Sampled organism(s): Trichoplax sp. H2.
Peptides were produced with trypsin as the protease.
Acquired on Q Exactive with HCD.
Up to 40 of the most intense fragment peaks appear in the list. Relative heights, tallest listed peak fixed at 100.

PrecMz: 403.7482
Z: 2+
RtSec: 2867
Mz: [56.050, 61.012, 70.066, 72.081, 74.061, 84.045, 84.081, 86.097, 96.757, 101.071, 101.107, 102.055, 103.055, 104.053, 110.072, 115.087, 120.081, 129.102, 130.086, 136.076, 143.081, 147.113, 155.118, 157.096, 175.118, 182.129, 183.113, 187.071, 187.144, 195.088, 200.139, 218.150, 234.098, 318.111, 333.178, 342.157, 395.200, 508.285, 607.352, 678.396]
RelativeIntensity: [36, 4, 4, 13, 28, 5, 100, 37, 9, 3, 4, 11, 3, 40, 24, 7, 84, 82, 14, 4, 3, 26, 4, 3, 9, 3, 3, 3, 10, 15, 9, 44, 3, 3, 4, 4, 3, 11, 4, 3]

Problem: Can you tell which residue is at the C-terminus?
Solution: It is arginine (R).

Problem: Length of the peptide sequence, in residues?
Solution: Peptide length = 7 residues.

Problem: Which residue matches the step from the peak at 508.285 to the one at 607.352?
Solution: It works out to 99.067, which fits valine (V) (residue mass 99.068).

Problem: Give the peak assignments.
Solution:
- 175.118: y_1
- 395.200: y_3
- 508.285: y_4
- 607.352: y_5
- 678.396: y_6
- 200.139: b_2
- 182.129: b_2-H2O
- 183.113: b_2-NH3
- 101.107: a_1
- 72.081: imm(V)
- 84.081: imm(K-NH3)
- 86.097: imm(L/I)
- 136.076: imm(Y)

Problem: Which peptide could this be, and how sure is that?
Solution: KAVLGYR
Estimated probability: 99%